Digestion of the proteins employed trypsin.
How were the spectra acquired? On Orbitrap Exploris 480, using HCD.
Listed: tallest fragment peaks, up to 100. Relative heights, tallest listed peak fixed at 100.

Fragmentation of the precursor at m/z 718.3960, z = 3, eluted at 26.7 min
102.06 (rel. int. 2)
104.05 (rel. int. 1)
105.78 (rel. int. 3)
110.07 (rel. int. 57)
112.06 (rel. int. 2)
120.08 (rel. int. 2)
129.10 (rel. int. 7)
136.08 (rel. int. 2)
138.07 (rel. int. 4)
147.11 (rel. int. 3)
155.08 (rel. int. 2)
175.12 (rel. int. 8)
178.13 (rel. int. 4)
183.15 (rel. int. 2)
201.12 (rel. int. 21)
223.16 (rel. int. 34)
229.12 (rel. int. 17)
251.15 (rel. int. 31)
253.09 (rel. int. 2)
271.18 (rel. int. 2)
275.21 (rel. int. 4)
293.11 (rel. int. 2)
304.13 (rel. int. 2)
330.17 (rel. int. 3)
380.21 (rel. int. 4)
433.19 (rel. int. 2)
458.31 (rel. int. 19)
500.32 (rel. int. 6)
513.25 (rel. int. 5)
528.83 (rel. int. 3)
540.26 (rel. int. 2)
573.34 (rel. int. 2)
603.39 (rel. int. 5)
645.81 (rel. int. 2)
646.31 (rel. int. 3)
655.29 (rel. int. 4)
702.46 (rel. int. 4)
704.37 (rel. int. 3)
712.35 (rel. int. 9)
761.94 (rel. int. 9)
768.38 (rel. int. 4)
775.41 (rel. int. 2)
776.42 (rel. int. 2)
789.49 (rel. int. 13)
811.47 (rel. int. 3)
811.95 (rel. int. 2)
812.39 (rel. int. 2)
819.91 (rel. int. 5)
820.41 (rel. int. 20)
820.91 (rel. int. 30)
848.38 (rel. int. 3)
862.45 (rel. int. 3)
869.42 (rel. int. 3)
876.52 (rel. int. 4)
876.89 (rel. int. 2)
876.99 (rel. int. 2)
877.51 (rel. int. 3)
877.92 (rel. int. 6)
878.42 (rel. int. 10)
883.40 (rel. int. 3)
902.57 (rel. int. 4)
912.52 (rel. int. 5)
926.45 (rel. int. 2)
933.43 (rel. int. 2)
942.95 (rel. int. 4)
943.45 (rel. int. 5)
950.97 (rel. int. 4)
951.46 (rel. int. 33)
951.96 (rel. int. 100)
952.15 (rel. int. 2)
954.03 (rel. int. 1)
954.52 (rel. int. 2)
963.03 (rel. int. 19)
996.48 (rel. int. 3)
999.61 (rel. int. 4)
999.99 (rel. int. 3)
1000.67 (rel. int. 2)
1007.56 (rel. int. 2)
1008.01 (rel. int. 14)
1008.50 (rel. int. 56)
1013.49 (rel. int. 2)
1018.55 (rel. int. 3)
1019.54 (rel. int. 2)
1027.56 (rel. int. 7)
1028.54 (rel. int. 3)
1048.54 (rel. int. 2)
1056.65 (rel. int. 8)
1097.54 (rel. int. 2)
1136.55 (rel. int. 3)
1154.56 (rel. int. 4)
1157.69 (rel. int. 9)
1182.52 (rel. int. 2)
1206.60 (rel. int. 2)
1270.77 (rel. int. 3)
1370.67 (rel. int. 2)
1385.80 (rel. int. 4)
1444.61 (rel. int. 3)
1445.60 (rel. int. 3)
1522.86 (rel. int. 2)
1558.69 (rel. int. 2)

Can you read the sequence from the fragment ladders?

Given a precursor m/z of 718.3960 and a charge of 3+, the neutral mass equals 2152.166 Da.

y ions in order from the C-terminus, measured from water plus a proton (19.018):
y1 147.11: +128.09 = K
y2 275.21: +128.10 = K
y? 603.39: +328.18 = a gap, not read here
y? 702.46: +99.07 = V
y? 789.49: +87.03 = S
y? 902.57: +113.08 = L/I
y? 1056.65: +154.08 = a gap that could be G + P
y? 1157.69: +101.04 = T
y? 1270.77: +113.08 = L/I
y? 1385.80: +115.03 = D
y? 1522.86: +137.06 = H
Mass difference, last y ion to MH+: 630.31 = a gap, not read here

b ladder as read from the N-terminus, with a proton (1.007) as the base:
b2 229.12: +228.11 = a gap that could be D + L/I, or E + V, or M + P
b3 330.17: +101.05 = T
b? 768.38: +438.21 = a gap, not read here
b? 883.40: +115.02 = D
b? 996.48: +113.08 = L/I
b? 1097.54: +101.06 = T
b? 1154.56: +57.02 = G

Joining the ladders at b 330.17 and y 1522.86: 301.15 = a gap, not read here
Joining the ladders at b 1154.56 and y 902.57: 97.05 = P

These steps get as far as [228.11]T[301.15]HDLTGPLSV[328.18]KK, leaving the gaps open. Any L could be I.

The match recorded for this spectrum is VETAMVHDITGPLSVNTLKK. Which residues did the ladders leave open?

228.11 Da is VE, whose residues add up to 228.111.
301.15 Da is AMV, whose residues add up to 301.146.
328.18 Da is NTL, whose residues add up to 328.175.
The whole peptide comes to 2152.156 Da, against 2152.166 measured.

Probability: 0.99
Peak annotations: 147.11: y1, 275.21: y2, 603.39: y5, 702.46: y6, 789.49: y7, 902.57: y8, 500.32: y9++, 1056.65: y10, 528.83: y10++, 1157.69: y11, 1270.77: y12, 1385.80: y13, 1522.86: y14, 761.94: y14++, 811.47: y15++, 876.99: y16++, 912.52: y17++, 963.03: y18++, 1027.56: y19++, 229.12: b2, 330.17: b3, 768.38: b7, 883.40: b8, 996.48: b9, 1097.54: b10, 1154.56: b11, 129.10: y1-H2O, 954.03: y18-H2O++, 954.52: y18-NH3++, 1018.55: y19-H2O++, 433.19: b8-H2O++, 540.26: b10-H2O++, 1136.55: b11-H2O, 201.12: a2, 304.13: internal TAM, 102.06: immonium E, 104.05: immonium M, 110.07: immonium H
Apparently also in the isolation window: HLFDNRYGTGQSAMDGIIR, charge 3, m/z 717.69; its peaks: 175.12: y1, 251.15: b2, 458.31: y4, 513.25: b4, 573.34: y5, 775.41: y7, 862.45: y8